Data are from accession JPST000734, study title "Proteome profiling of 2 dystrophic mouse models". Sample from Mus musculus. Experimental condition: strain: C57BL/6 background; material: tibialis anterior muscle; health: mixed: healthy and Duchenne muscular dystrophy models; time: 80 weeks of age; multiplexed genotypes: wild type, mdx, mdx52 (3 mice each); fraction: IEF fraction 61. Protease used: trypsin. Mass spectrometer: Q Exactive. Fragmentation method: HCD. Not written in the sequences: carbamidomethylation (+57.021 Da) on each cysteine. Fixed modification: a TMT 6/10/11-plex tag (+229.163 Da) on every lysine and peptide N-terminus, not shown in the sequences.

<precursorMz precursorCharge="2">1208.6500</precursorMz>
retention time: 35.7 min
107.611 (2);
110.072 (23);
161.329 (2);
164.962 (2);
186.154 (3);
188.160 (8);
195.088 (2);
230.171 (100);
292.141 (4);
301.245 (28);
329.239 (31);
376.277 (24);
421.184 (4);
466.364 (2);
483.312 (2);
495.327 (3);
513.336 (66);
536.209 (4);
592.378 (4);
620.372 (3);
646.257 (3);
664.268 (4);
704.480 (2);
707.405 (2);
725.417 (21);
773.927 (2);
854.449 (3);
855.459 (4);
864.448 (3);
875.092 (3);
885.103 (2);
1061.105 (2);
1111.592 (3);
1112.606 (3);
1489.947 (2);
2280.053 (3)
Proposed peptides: {"VPGHEDQVTISGLEPDHK": "very high, 99%"}
Modified residues: only the fixed ones | Elemental formula: C100[13C]8H172N26[15N]2O34 | Calculated monoisotopic mass: 2415.2800 Da | Error: +2.3 ppm | Matched intensity: 88% | Cleavages seen: 9 of 17 | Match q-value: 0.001 | Precursor neutral mass: 2415.285 Da | Residues whose order the peaks leave open: P2-G3, E5-D6, Q7-I10, S11-L13, P15-D16
Identified fragments:
376.277	y1+
513.336	y2+
725.417	y4+
854.449	y5+
1111.592	y8+
329.239	b1+
483.312	b3+
620.372	b4+
864.448	b6+
495.327	y2-H2O+
707.405	y4-H2O+
301.245	a1+
592.378	a4+
195.088	internal GH
292.141	internal PGH
421.184	internal PGHE
536.209	internal PGHED
664.268	internal PGHEDQ
110.072	immonium H
230.171	tag ion